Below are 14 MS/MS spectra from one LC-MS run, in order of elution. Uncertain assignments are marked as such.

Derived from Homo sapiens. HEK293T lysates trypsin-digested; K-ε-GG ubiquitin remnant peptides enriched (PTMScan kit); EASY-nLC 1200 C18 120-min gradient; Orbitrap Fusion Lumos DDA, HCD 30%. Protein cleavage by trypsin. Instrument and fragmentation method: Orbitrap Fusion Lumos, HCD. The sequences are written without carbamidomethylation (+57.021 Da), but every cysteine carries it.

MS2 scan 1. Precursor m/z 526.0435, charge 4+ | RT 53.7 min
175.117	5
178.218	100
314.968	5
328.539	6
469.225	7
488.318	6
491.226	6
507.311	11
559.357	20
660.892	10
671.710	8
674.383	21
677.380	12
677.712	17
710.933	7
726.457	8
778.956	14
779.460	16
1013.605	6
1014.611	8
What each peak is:
175.117 y1 +R
488.318 y4 +VIT
1013.605 y8
507.311 y8^2+
660.892 y11^2+ +GIH
778.956 y13^2+ +HV
677.380 y18^3+
677.712 y18^3+ M+1
779.460 y13^2+ M+1
Top candidate: AN(deam)GTTVHVGIHPSK(gg)VVITR
Probability correct: 0.65
Measured neutral mass: 2100.145 Da

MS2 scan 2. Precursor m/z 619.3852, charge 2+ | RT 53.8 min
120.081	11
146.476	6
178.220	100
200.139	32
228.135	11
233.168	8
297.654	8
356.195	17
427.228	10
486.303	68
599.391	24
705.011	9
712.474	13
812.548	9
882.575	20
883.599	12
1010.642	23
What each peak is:
486.303 y3 +PK(gg)K
599.391 y4 +L
712.474 y5 +L
882.575 y7 +AV
1010.642 y8 +Q
228.135 b2 +NI
356.195 b3 +Q
427.228 b4 +A
200.139 a2
Top candidate: NIQAVLLPK(gg)K
Probability correct: 0.90
Alternative assignments: NIQAVLLPKK(gg), probability 0.05
Too few site-determining ions to place the modification firmly.
Formula: C56H100N16O15
Measured neutral mass: 1236.756 Da
Cleavage: one end was not made by the enzyme
Residues whose order the peaks leave open: N1-I2, P8-K10

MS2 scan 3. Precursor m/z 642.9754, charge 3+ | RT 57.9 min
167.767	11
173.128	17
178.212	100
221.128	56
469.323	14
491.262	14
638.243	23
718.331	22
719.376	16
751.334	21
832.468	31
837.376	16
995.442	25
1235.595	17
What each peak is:
638.243 y5
751.334 y6 +I
718.331 y12^2+
491.262 b3 +TFK(gg)
221.128 a2
Top candidate: TFK(gg)TVFAEHISDECK with an M+1 precursor
Probability correct: 0.60
Measured neutral mass: 1925.904 Da (M+1 peak)

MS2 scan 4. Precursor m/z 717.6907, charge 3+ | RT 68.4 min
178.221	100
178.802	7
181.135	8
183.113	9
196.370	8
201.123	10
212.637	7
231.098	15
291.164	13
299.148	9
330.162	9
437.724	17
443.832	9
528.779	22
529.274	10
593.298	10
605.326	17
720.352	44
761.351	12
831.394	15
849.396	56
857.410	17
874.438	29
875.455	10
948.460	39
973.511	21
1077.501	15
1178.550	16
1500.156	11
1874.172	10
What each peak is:
291.164 y3 +GSK
605.326 y7
720.352 y8 +N(deam)
849.396 y9 +E
948.460 y10 +V
1077.501 y11 +E
1178.550 y12 +T
761.351 b6
874.438 b7 +L
437.724 b7^2+
973.511 b8 +V
831.394 y9-H2O
857.410 b7-NH3
528.779 b9-H2O^2+
529.274 b9-NH3^2+
593.298 b10-H2O^2+
183.113 internal-VT-H2O
201.123 internal-VT
231.098 internal-TE
Top candidate: QK(gg)GADFLVTEVEN(deam)GGSLGSK
Probability correct: 0.80
Measured neutral mass: 2150.050 Da

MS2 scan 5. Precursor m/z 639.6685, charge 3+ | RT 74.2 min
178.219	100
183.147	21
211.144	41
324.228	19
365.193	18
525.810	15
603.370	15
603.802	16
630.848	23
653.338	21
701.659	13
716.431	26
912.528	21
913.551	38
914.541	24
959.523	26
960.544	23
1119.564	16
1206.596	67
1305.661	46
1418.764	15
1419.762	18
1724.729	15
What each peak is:
716.431 y5
959.523 y7 +GW
1119.564 y8 +C
1206.596 y9 +S
603.802 y9^2+
1305.661 y10 +V
653.338 y10^2+
1418.764 y11 +I
324.228 internal-PII
1419.762 y11 M+1
Top candidate: SSNPIIVSCGWDK(gg)LVK
Probability correct: 0.80
Alternative assignments: SSNPIIVSCGWDKLVK(gg), probability 0.10
Too few site-determining ions to place the modification firmly.
Measured neutral mass: 1915.984 Da

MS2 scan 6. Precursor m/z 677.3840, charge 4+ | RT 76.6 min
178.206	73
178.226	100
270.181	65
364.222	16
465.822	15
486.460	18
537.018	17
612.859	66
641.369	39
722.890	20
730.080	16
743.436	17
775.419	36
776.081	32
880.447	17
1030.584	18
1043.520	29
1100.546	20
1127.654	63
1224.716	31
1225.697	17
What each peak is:
1030.584 y9
1127.654 y10 +P
1224.716 y11 +P
612.859 y11^2+
641.369 y12^2+ +G
722.890 y13^2+ +Y
775.419 y20^3+
270.181 b3 +VGI
Top candidate: VGIIPPK(gg)GCLLYGPPGTGK(gg)TLLAR
Probability correct: 0.35
Measured neutral mass: 2705.507 Da

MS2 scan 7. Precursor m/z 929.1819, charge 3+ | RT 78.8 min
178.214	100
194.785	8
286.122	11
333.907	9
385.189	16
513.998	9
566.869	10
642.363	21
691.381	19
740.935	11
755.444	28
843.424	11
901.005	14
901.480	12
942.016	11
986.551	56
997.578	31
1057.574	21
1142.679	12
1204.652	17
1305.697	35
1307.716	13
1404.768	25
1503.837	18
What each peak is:
986.551 y9
1057.574 y10 +A
1204.652 y11 +F
1305.697 y12 +T
1404.768 y13 +V
1503.837 y14 +V
642.363 b6
755.444 b7 +L
997.578 b8 +K(gg)
691.381 b12^2+
286.122 internal-PGM
385.189 internal-PGMV
Top candidate: RVETGVLK(gg)PGMVVTFAPVNVTTEVK
Probability correct: 0.90
Formula: C124H209N33O37S
Measured neutral mass: 2784.524 Da
Cleavage: one end was not made by the enzyme
Residues whose order the peaks leave open: R1-V6, P9-M11, P17-K25

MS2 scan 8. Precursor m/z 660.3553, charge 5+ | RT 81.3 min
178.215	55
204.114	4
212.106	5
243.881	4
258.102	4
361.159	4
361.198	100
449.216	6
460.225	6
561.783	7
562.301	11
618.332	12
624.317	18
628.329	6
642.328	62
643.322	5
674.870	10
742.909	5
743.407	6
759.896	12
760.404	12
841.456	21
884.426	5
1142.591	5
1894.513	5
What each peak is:
449.216 y4
562.301 y5 +L
759.896 y14^2+
561.783 b9^2+
618.332 b10^2+ +L
674.870 b11^2+ +L
841.456 b14^2+ +LYG
361.159 y3-NH3
760.404 y14^2+ M+1
Top candidate: FINEDRLPHLLLYGPPGTGK(gg)TSTILACAK with an M+1 precursor
Probability correct: 0.90
Formula: C148H238N40O43S
Measured neutral mass: 3296.740 Da (M+1 peak)
Residues whose order the peaks leave open: F1-H9, L12-G14, P16-I24, A26-K29

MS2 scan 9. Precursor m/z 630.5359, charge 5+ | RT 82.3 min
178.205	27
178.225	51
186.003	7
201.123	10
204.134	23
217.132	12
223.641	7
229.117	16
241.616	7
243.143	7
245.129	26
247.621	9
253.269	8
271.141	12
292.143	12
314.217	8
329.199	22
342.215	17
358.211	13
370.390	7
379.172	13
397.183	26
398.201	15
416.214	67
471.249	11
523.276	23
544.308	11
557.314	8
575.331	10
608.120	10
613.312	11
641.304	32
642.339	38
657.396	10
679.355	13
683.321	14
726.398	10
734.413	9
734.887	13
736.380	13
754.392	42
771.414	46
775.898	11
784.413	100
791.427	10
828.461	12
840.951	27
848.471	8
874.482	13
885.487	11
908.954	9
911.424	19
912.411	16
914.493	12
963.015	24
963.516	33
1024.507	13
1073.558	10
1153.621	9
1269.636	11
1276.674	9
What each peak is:
204.134 y2 +GK
416.214 y4 +PN(deam)
397.183 b4
247.621 b5^2+ +P
641.304 b6 +F
754.392 b7 +L
398.201 y4-H2O
379.172 b4-H2O
736.380 b7-H2O
613.312 a6
726.398 a7
292.143 internal-PGH
358.211 internal-PFL
Top candidate: HSATPFLKVEPFLPGHYEVLDLK(gg)PN(deam)GK
Probability correct: 0.55
Measured neutral mass: 3147.643 Da

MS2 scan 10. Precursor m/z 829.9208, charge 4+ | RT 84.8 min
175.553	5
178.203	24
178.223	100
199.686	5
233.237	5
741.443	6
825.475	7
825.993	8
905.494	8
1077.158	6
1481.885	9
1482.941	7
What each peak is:
1481.885 y12
741.443 y12^2+
825.475 y14^2+ +PA
905.494 y15^2+ +C
Top candidate: LLEGDGGPNTGGM(ox)GAYCPAPQVSNDLLLK(gg)IK with an M+1 precursor
Probability correct: 0.25
Measured neutral mass: 3315.654 Da (M+1 peak)

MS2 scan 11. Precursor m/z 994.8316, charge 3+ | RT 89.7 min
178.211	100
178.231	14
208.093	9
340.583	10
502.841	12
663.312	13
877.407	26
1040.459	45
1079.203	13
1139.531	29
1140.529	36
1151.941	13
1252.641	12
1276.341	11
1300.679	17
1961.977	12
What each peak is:
663.312 y7
877.407 y9 +DV
1040.459 y10 +Y
1139.531 y11 +V
1252.641 y12 +I
1140.529 y11 M+1
Top candidate: ANVK(gg)VASTEN(deam)GIIFGNIVYDVSGAASDR
Probability correct: 0.45
Alternative assignments: AN(deam)VK(gg)VASTENGIIFGNIVYDVSGAASDR, probability 0.10; ANVK(gg)VASTENGIIFGN(deam)IVYDVSGAASDR, probability 0.05
Measured neutral mass: 2981.473 Da

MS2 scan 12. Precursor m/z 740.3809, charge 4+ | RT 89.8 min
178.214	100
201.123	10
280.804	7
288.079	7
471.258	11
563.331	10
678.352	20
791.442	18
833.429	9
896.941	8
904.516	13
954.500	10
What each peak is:
563.331 y5
678.352 y6 +D
791.442 y7 +L
904.516 y8 +I
896.941 y14^2+
471.258 b3 +DLK(gg)
201.123 a2
Top candidate: DLK(gg)PSNLAVNEDCELK(gg)ILDFGLAR
Probability correct: 0.35
Measured neutral mass: 2957.494 Da

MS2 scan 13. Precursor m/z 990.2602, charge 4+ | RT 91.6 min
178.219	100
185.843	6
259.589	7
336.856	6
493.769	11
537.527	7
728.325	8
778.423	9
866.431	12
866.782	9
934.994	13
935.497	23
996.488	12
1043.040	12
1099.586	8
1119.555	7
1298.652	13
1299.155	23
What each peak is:
934.994 y18^2+
1043.040 y20^2+ +TD
1099.586 y21^2+ +L
1298.652 y25^2+
1119.555 y32^3+
493.769 b9^2+
935.497 y18^2+ M+1
1299.155 y25^2+ M+1
Top candidate: K(gg)GSITSVQAIYVPADDLTDPAPATTFAHLDATTVLSR with an M+1 precursor
Probability correct: 0.60
Measured neutral mass: 3957.012 Da (M+1 peak)

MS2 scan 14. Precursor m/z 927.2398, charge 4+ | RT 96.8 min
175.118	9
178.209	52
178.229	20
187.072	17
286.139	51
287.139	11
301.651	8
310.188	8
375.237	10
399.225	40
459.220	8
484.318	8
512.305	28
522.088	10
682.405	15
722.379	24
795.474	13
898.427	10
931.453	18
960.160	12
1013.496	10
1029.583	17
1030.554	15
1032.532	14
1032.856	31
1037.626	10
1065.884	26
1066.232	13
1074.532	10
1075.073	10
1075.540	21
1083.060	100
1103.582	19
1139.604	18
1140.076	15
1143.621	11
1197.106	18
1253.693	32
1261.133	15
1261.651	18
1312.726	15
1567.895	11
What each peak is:
175.118 y1 +R
375.237 y3 +SL
682.405 y6 +GLH
795.474 y7 +L
1037.626 y8 +K(gg)
1253.693 y10 +TD
1083.060 y19^2+
722.379 y19^3+
1139.604 y20^2+ +L
1197.106 y21^2+ +D
1261.133 y22^2+ +Q
1032.532 y26^3+
187.072 b2 +DA
286.139 b3 +V
399.225 b4 +L
512.305 b5 +L
1074.532 y19-NH3^2+
459.220 internal-TDK(gg)
Top candidate: DAVLLVFANK(gg)QDLPNAMNAAEITDK(gg)LGLHSLR
Probability correct: 0.35
Measured neutral mass: 3704.930 Da